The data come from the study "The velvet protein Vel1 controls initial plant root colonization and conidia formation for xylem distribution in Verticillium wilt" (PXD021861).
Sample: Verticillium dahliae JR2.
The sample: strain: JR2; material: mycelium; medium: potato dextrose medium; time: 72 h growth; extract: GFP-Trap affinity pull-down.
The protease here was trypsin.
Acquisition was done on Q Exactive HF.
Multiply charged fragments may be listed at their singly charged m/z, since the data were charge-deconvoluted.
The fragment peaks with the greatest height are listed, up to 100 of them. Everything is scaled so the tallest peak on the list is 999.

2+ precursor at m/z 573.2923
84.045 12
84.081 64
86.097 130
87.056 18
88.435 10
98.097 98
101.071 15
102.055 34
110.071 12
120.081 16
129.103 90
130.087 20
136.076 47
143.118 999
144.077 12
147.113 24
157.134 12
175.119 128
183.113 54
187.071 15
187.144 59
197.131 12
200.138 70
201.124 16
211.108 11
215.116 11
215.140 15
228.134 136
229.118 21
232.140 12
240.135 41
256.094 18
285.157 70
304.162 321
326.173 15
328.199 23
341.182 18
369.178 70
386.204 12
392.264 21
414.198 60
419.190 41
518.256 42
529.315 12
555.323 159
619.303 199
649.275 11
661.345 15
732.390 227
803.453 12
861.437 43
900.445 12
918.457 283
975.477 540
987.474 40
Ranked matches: {"[Carbamidomethyl]-LGGELTVDER": "80%"}
Precursor neutral mass: 1144.570 Da
Fragment annotation:
y1+	175.119
y2+	304.162
y3+	419.190
y4+	518.256
y5+	619.303
y6+	732.390
y7+	861.437
y8+	918.457
y9+	975.477
b2+	228.134
b3+	285.157
b4+	414.198
y8-H2O+	900.445
a1+	143.118
a2+	200.138
a4+	386.204
int TV-H2O	183.113
int GE	187.071
int LT-CO	187.144
int LT-H2O	197.131
int TV	201.124
int LT	215.140
imm(E-H2O)	84.045
imm(L/I)	86.097
imm(E)	102.055